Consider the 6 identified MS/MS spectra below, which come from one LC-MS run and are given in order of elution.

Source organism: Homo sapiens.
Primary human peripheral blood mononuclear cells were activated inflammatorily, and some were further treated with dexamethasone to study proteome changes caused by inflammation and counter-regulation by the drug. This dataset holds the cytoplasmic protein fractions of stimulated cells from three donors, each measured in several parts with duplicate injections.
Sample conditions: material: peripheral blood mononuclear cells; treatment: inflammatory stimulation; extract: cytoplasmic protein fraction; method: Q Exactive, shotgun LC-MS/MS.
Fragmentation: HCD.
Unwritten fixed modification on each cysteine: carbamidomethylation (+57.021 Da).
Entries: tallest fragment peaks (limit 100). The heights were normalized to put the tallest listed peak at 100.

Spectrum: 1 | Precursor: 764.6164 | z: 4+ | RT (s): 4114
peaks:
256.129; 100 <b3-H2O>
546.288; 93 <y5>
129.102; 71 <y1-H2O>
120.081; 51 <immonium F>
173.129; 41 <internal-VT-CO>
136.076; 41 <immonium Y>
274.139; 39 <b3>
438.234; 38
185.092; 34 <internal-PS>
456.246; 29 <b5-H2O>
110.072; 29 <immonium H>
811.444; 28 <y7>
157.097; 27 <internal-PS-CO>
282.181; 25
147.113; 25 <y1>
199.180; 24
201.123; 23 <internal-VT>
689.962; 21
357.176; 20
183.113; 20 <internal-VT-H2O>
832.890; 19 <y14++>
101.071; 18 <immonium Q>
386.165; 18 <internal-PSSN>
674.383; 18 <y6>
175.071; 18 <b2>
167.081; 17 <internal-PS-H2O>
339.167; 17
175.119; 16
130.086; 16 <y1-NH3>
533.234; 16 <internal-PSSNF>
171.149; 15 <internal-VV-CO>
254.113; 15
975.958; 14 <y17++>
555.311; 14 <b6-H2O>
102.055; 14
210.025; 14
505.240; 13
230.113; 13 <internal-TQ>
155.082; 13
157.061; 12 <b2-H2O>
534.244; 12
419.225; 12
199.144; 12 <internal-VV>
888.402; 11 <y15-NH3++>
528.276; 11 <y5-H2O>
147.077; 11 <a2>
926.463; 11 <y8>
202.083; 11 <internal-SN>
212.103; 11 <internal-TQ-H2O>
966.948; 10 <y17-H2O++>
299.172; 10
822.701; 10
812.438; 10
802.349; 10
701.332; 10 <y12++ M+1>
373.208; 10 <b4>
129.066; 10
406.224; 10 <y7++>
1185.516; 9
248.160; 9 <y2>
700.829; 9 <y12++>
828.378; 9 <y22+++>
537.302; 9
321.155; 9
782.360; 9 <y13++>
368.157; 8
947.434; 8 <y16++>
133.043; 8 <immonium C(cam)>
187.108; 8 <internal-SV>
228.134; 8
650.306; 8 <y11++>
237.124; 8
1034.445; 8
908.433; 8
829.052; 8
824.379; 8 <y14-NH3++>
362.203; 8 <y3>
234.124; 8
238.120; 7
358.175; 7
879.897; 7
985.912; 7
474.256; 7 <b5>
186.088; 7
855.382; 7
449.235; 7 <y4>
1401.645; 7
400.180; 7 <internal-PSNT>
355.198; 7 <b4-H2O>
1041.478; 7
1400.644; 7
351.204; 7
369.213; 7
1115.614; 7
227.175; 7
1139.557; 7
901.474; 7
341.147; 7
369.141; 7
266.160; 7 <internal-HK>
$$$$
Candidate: SSVVTVPSSNFGTQTYTCNVDHKPSNTK
Est. probability: 0.99
Mods: only the fixed ones; Theoretical neutral mass: 3054.4353 Da; Error: +0.4 ppm; Explained intensity: 68%

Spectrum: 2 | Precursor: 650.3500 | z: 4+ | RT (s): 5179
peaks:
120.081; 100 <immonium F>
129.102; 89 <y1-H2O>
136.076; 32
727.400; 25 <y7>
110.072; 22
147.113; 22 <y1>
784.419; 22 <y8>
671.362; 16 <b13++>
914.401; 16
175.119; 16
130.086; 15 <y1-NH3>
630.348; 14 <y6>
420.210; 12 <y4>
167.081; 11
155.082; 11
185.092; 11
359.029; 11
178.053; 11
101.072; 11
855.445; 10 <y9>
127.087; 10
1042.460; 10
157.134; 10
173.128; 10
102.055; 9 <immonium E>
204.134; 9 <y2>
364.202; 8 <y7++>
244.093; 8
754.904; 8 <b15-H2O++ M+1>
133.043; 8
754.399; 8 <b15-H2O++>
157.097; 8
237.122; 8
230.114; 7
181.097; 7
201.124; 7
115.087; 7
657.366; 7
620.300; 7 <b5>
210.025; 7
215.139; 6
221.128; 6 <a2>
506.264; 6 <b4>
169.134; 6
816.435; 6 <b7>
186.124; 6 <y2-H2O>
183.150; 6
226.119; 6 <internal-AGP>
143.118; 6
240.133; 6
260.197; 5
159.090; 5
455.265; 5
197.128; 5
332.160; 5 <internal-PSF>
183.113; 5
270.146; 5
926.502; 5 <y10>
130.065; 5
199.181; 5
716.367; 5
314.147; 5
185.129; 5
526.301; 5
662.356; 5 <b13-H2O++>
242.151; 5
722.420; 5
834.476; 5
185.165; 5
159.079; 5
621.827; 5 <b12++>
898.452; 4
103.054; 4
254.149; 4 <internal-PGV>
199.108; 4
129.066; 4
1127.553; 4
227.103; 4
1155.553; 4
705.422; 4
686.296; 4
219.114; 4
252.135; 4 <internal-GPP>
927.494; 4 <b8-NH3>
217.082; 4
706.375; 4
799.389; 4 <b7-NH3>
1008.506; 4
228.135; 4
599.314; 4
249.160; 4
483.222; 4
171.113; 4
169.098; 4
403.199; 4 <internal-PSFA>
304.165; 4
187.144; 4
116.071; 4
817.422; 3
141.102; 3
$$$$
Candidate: FTKENPVKGSPGVPSFAAGPPISEGK
Est. probability: 0.90
Mods: none; Theoretical neutral mass: 2597.3490 Da; Error: +8.4 ppm; Explained intensity: 48%

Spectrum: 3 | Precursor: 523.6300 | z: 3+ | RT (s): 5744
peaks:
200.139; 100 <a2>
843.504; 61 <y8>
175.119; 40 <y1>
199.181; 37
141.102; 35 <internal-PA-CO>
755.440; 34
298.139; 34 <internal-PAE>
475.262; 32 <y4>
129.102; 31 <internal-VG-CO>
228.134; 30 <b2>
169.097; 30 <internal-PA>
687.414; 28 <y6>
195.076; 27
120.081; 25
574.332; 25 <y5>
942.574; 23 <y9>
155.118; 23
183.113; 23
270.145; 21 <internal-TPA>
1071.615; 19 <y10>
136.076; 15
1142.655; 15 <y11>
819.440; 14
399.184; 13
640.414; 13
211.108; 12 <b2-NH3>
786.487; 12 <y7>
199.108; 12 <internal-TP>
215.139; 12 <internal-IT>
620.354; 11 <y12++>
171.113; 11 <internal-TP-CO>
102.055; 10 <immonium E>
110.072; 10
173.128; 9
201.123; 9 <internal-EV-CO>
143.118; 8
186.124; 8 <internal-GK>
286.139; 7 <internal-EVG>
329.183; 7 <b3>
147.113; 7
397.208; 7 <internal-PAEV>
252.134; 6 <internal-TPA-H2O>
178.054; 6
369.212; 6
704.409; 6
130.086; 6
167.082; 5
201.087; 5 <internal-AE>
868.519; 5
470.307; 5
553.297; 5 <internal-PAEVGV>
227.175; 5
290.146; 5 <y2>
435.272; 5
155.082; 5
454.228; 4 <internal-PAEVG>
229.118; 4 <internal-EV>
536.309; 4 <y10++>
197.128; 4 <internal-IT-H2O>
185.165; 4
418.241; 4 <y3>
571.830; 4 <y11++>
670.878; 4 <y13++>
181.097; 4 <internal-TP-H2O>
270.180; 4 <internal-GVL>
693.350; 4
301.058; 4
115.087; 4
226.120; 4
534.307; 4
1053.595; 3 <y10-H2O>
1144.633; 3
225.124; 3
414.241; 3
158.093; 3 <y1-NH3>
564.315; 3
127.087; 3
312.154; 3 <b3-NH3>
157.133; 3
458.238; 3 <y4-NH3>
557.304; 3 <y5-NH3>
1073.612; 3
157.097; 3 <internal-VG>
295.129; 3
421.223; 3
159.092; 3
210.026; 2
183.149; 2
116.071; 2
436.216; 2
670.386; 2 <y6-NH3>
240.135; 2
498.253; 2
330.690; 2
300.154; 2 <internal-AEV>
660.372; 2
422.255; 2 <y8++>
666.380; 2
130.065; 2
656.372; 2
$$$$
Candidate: NITPAEVGVLVGKDR with an M+1 precursor
Est. probability: 0.90
Mods: none; Theoretical neutral mass: 1566.8730 Da; Explained intensity: 65%

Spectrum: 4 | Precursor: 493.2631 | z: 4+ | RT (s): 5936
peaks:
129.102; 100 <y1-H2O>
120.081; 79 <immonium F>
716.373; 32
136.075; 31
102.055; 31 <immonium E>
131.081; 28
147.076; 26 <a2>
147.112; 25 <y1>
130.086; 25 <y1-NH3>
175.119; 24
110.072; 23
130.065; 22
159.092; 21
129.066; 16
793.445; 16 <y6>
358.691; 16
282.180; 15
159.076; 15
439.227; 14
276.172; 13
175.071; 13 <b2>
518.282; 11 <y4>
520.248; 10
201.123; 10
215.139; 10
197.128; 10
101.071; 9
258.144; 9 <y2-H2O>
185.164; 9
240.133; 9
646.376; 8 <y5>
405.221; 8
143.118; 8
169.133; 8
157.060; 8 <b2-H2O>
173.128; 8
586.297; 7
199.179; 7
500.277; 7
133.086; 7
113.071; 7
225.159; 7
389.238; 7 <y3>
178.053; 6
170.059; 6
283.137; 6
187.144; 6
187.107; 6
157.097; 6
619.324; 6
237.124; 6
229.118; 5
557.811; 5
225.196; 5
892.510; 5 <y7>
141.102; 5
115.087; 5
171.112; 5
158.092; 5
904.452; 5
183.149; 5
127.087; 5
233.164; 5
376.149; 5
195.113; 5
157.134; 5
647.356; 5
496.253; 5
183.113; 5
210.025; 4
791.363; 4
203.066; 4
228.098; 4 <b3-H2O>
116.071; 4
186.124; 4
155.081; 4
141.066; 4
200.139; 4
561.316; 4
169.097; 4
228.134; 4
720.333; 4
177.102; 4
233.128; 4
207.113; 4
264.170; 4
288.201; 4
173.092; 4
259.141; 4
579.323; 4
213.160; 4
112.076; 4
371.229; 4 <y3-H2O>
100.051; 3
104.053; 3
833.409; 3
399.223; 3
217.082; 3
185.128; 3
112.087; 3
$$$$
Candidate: SSASDGFKANLVFKEIEK
Est. probability: 0.90
Mods: none; Theoretical neutral mass: 1969.0157 Da; Error: +3.9 ppm; Explained intensity: 36%

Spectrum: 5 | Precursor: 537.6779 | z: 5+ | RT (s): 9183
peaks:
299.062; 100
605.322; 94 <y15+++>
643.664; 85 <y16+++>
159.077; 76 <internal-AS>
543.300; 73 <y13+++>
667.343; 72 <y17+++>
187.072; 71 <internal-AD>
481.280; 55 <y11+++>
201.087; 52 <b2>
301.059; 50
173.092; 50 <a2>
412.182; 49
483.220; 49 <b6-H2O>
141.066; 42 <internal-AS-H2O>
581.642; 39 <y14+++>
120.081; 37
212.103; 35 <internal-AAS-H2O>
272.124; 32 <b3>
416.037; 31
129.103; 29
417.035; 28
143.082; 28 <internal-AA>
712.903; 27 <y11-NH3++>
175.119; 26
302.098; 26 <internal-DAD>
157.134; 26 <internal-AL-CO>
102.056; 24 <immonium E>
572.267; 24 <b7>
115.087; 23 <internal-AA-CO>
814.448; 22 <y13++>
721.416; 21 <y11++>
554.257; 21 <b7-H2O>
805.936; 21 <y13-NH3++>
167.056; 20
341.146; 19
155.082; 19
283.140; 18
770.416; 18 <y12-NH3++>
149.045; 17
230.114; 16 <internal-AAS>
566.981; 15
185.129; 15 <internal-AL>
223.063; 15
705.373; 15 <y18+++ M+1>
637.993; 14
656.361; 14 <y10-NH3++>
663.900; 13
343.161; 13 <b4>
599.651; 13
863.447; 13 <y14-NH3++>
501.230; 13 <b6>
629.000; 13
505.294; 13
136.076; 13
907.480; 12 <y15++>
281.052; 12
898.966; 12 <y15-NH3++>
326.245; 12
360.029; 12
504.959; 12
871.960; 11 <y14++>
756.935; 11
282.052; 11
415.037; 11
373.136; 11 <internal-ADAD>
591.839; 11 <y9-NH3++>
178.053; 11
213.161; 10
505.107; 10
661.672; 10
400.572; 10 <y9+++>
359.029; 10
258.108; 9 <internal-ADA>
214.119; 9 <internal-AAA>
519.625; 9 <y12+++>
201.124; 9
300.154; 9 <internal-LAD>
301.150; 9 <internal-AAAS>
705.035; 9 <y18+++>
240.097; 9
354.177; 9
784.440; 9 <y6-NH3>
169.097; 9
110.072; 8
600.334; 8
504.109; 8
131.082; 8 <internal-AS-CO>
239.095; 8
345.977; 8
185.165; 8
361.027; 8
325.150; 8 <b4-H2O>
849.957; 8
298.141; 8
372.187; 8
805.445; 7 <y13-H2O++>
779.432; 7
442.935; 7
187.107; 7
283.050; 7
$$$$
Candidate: AEAAASALADADADLEERLKNLRRD
Est. probability: 0.99
Mods: none; Theoretical neutral mass: 2683.3525 Da; Error: +0.2 ppm; Explained intensity: 62%

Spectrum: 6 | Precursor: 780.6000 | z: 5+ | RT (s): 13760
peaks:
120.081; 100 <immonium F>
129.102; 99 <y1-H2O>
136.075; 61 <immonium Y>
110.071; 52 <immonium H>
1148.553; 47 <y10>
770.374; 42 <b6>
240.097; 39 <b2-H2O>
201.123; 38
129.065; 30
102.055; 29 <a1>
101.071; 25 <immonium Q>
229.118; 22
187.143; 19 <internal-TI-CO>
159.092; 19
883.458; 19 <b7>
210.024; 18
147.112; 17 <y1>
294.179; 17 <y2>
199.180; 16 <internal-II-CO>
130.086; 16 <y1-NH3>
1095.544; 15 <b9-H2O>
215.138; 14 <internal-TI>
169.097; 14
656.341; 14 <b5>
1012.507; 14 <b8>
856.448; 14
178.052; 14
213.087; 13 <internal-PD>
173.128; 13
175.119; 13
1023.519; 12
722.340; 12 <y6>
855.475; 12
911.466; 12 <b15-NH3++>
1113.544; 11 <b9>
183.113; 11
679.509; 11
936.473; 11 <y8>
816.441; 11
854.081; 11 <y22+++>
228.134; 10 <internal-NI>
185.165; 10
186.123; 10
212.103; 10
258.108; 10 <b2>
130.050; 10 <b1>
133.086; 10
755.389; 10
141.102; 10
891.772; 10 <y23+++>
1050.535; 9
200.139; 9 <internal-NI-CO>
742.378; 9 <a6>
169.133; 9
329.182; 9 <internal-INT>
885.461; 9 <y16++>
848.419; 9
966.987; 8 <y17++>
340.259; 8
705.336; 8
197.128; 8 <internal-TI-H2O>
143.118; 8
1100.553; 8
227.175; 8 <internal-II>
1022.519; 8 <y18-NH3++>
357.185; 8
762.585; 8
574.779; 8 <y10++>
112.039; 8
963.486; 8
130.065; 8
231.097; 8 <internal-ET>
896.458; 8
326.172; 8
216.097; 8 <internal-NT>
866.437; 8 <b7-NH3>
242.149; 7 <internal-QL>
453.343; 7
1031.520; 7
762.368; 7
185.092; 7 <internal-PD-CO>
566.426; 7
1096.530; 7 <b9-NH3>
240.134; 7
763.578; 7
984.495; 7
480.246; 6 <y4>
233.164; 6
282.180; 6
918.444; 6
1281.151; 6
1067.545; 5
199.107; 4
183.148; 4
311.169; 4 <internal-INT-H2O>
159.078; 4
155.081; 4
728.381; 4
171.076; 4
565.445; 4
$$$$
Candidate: (ac)-SQLERNIETIINTFHQYSVKLGHPDTLNQGEFK
Est. probability: 0.99
Mods: acetylation on the N-terminus; Theoretical neutral mass: 3897.9650 Da; Error: -0.3 ppm; Explained intensity: 63%